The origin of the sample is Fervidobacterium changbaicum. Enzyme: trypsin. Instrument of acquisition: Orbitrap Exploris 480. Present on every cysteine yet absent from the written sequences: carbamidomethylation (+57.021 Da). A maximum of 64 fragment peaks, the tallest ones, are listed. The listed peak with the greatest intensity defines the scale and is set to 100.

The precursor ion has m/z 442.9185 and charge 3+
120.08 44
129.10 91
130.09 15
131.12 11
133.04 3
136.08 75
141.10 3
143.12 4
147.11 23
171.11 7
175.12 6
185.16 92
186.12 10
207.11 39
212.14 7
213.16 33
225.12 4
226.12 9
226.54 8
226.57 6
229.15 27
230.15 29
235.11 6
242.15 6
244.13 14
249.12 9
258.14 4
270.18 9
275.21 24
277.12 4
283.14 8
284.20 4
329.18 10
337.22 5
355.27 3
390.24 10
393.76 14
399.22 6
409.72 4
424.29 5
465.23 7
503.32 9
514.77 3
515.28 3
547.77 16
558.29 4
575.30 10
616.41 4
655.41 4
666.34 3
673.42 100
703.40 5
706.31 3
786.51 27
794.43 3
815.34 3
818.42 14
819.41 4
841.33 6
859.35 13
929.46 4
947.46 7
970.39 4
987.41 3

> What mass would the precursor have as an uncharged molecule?
In daltons, 1325.734, from (m/z − 1.00728) × 3.

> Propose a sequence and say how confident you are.
GKISFKENYLK, probability 0.99

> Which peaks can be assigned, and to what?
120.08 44 imm F
129.10 91 y1-18
130.09 15 y1-17
131.12 11 unassigned
133.04 3 unassigned
136.08 75 imm Y
141.10 3 b3-18^2
143.12 4 unassigned
147.11 23 y1
171.11 7 unassigned
175.12 6 unassigned
185.16 92 unassigned
186.12 10 b2
207.11 39 unassigned
212.14 7 unassigned
213.16 33 unassigned
225.12 4 unassigned
226.12 9 unassigned
226.54 8 unassigned
226.57 6 unassigned
229.15 27 unassigned
230.15 29 unassigned
235.11 6 unassigned
242.15 6 unassigned
244.13 14 unassigned
249.12 9 unassigned
258.14 4 unassigned
270.18 9 unassigned
275.21 24 unassigned
277.12 4 unassigned
283.14 8 unassigned
284.20 4 unassigned
329.18 10 unassigned
337.22 5 unassigned
355.27 3 unassigned
390.24 10 unassigned
393.76 14 unassigned
399.22 6 unassigned
409.72 4 unassigned
424.29 5 unassigned
465.23 7 unassigned
503.32 9 unassigned
514.77 3 y8^2
515.28 3 unassigned
547.77 16 unassigned
558.29 4 unassigned
575.30 10 unassigned
616.41 4 unassigned
655.41 4 unassigned
666.34 3 y5
673.42 100 unassigned
703.40 5 unassigned
706.31 3 unassigned
786.51 27 unassigned
794.43 3 y6
815.34 3 unassigned
818.42 14 unassigned
819.41 4 unassigned
841.33 6 unassigned
859.35 13 unassigned
929.46 4 unassigned
947.46 7 unassigned
970.39 4 unassigned
987.41 3 unassigned
Apparently also in the isolation window: VLGLIDKK, 2+, precursor 443.29. Ions: b2 213.16, b3 270.18, y2 275.21, y3 390.24, y4 503.32, y5 616.41, y6 673.42, y7 786.51